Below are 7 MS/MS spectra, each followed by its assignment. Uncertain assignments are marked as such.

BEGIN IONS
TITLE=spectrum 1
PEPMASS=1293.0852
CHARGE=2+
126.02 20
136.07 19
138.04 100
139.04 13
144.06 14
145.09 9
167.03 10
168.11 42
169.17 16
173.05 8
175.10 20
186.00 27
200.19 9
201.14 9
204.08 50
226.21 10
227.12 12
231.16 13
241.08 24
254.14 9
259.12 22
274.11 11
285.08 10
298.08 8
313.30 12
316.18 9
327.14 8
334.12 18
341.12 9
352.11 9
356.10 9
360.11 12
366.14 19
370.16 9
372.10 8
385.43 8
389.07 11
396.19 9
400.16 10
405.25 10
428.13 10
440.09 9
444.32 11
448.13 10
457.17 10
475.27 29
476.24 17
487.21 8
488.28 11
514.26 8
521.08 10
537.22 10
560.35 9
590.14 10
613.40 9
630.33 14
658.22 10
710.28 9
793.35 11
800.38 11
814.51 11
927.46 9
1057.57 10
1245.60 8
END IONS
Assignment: no reliable match

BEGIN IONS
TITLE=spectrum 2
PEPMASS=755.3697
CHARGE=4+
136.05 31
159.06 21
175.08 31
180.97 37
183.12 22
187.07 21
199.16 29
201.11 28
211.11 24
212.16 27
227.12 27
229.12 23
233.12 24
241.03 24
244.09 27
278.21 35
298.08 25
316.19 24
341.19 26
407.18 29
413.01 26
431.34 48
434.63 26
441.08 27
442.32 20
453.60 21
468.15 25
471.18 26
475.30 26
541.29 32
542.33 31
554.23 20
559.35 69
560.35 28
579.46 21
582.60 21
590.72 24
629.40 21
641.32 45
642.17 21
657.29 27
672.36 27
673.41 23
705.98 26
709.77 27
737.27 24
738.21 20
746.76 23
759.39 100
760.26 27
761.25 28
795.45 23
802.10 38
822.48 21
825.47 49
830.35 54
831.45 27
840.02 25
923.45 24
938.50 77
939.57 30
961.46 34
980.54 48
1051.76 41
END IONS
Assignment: unidentified

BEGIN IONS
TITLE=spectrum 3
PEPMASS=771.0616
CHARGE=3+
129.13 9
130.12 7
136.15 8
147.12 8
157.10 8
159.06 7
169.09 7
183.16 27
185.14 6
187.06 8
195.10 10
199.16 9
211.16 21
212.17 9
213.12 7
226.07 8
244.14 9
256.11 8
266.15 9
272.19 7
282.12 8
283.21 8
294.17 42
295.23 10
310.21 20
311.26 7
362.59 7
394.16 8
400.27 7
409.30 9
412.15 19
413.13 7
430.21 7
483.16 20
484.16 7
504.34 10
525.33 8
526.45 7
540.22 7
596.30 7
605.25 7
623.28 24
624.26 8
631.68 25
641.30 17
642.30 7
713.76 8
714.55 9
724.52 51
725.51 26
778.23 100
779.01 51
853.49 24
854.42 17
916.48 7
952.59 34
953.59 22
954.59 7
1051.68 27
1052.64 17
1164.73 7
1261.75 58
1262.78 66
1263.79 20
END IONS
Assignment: SSSGEAGT[Phospho]PPVPIVVEPARPGVK (very weak, 35%); alternatively SS[Phospho]SGEAGTPPVPIVVEPARPGVK (very weak, 30%); alternatively S[Phospho]SSGEAGTPPVPIVVEPARPGVK (very weak, 15%); alternatively SSS[Phospho]GEAGTPPVPIVVEPARPGVK (very weak, 10%)
Localization is not certain.
From protein: Microtubule-associated serine/threonine-protein kinase 1 (Mast1, Q9R1L5); Protein positions: 1425-1447
Ion assignments (best match): y15(2+) at 778.23 | y12 at 1261.75 | y7 at 724.52 | y9 at 952.59 | y10 at 1051.68 | y7 isotope at 725.51 | y12(2+) or b14-H3PO4(2+) at 631.68 | y8 at 853.49 | y9 isotope at 953.59 | y10 isotope at 1052.64 | y1-H2O at 129.13 | b3-H2O at 244.14 | b12-H3PO4(2+) at 525.33 | b2-H2O at 157.10 | y11 at 1164.73 | b5-H2O at 430.21 | y4 at 400.27

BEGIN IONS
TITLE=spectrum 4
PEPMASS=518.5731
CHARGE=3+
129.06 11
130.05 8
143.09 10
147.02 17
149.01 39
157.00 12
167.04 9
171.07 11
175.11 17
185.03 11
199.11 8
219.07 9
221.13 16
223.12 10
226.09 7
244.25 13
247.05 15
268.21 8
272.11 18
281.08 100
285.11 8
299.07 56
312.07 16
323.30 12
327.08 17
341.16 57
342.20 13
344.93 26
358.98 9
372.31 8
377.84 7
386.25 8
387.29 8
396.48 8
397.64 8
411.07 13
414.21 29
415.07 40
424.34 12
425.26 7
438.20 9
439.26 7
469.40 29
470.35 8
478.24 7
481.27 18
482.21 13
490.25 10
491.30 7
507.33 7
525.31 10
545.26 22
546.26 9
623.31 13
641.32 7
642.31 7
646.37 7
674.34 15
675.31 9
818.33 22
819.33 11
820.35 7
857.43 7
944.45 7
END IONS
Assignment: RQEMESGITT[Phospho]PPK (moderate, 80%); alternatively RQEMESGIT[Phospho]TPPK (very weak, 15%)
Localization is not certain.
From protein: Neurofibromin (Nf1, Q04690); Protein positions: 2558-2570
Ion assignments (best match): y3 at 341.16 | b3 at 414.21 | b4 at 545.26 | b7 at 818.33 | y1 at 147.02 | b5 at 674.34 | y2 at 244.25 | y5 at 623.31 | y4-H3PO4 at 424.34 | y1-H2O or a1 at 129.06 | b7 isotope at 819.33 | y3(2+) at 171.07 | b2(2+) at 143.09 | y5-H3PO4 at 525.31 | b4 isotope at 546.26 | a3 at 386.25 | b2 at 285.11 | b6-H2O(2+) at 372.31 | b2-NH3 at 268.21 | a5 at 646.37 | y2-H2O at 226.09

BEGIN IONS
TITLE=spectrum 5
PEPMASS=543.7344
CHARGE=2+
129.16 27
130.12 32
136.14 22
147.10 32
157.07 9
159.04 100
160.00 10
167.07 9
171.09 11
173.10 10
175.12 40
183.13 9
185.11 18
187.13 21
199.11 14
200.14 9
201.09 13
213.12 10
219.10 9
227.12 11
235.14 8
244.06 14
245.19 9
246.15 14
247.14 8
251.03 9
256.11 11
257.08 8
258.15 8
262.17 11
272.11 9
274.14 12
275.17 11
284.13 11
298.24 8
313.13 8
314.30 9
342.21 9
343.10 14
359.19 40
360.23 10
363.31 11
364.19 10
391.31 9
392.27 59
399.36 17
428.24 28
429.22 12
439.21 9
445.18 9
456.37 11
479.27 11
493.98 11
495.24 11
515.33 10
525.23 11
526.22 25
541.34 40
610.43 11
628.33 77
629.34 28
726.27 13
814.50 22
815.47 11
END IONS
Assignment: SSWSLS[Phospho]PSR (very strong, 98%)
Mods: phosphorylation on S6; Molecular formula: C43H68N13O18P; From protein: CLK4-associating serine/arginine rich protein (Clasrp, Q8CFC7); Protein positions: 490-498
Ion assignments: imm(W) at 159.04 | y6-H3PO4 at 628.33 | y5-H3PO4 at 541.34 | y1 or b2 at 175.12 | y3 at 359.19 | a2 at 147.10 | y4-H3PO4 at 428.24 | y6-H3PO4 isotope at 629.34 | y4 at 526.22 | y7-H3PO4 or b8-H3PO4 at 814.50 | b3-H2O at 343.10 | y6 at 726.27 | y2 at 262.17 | y3 isotope at 360.23 | y3-NH3 at 342.21 | b2-H2O or y1-H2O at 157.07

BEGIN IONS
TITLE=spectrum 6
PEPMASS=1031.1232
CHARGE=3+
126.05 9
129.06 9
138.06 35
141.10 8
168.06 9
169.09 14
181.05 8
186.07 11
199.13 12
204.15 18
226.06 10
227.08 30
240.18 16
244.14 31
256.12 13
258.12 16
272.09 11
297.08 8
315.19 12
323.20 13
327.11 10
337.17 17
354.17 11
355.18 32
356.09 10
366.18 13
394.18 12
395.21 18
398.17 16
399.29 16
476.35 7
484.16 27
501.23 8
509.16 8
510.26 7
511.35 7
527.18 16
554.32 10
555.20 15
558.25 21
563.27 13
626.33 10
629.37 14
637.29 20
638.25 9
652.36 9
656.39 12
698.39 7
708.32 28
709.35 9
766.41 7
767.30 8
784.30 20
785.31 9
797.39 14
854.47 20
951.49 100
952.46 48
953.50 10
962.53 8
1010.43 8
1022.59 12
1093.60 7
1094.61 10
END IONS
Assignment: S[Phospho]EGAAEEQPEPAPAPEQEAAAPGPAAGGEAPK (very strong, 99%)
Mods: phosphorylation on S1; Molecular formula: C127H196N35O53P; From protein: Brain acid soluble protein 1 (Basp1, Q91XV3); Protein positions: 92-123
Ion assignments: y11 at 951.49 | y11 isotope at 952.46 | y2 at 244.14 | y2-NH3 at 227.08 | y6 at 558.25 | b8-H3PO4 at 784.30 | y10 at 854.47 | b5-H3PO4 at 398.17 | b6-H3PO4 at 527.18 | y9 at 797.39 | y7 at 629.37 | b3-H3PO4 at 256.12 | y12 at 1022.59 | b2-H3PO4 at 199.13 | y3 at 315.19 | b3 at 354.17 | b4-H3PO4 at 327.11 | b8-H3PO4 isotope at 785.31 | y1-H2O at 129.06 | b2 at 297.08 | b10-H3PO4 at 1010.43 | y5 at 501.23 | y13 at 1093.60 | y11(2+) at 476.35

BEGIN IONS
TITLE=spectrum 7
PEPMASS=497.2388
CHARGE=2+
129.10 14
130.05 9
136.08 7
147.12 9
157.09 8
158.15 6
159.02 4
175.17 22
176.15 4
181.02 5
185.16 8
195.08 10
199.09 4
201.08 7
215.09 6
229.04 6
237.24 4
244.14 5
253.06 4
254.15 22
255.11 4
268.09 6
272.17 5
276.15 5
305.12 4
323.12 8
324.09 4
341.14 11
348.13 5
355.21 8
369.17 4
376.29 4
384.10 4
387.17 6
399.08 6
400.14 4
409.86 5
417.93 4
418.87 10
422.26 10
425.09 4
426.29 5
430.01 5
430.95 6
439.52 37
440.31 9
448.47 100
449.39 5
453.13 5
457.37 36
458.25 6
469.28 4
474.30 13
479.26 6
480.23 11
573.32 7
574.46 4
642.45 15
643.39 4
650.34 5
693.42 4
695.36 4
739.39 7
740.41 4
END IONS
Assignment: unidentified

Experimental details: In terms of species, the sample is from Mus musculus. MS/MS acquired on Orbitrap Fusion Lumos. Fragments were measured at unit resolution, so match them within 0.5 m/z.